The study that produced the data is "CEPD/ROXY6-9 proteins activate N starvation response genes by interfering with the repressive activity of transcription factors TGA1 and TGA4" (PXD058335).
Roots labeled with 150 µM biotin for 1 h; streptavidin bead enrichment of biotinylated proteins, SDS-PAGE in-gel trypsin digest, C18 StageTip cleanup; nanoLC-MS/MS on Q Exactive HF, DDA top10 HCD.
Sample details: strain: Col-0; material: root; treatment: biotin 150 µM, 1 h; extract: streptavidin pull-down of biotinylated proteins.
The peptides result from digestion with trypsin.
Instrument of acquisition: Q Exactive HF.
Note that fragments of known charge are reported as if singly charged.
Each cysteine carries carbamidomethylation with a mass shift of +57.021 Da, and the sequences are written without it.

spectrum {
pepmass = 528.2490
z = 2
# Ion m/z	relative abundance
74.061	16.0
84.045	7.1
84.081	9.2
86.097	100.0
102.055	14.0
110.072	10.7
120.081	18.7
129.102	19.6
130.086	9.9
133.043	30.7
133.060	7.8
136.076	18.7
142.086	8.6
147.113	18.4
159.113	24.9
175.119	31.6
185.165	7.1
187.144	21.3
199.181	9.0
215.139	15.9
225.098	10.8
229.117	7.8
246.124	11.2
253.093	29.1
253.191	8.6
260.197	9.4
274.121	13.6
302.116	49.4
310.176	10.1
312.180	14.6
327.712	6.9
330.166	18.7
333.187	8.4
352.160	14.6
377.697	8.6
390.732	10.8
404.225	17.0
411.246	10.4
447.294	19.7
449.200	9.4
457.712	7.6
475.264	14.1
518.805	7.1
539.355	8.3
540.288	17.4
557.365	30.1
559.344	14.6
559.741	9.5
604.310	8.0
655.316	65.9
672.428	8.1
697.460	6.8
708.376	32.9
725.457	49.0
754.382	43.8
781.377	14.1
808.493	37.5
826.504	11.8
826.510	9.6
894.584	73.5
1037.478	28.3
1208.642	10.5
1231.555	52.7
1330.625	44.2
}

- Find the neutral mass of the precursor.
  It is 1054.483 Da, since (m/z − 1.00728) × 2 gives that value.

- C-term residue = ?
  Residue: arginine (R).

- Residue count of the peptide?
  It contains 8 residues.

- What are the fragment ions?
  {"y(1)": 175.119, "y(2)": 312.180, "y(3)": 411.246, "y(4)": 540.288, "y(5)": 655.316, "y(6)": 754.382, "y(6)++": 377.697, "y(7)++": 457.712, "b(1)": 142.086, "b(2)": 302.116, "y(7)-NH3++": 449.200, "a(2)": 274.121, "immonium E-H2O": 84.045, "immonium L/I": 86.097, "immonium E": 102.055, "immonium H": 110.072, "immonium C(cam)": 133.043}

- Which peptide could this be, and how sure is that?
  {"[Formyl]-LCVDEVHR": "strong"}

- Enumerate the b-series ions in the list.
  b1 and b2.

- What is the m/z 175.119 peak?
  You are looking at y(1) at m/z 175.119, which corresponds to the last residue (R), charge 1+.

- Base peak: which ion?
  Peak at m/z 86.097, assigned immonium L/I: the immonium ion of leucine or isoleucine.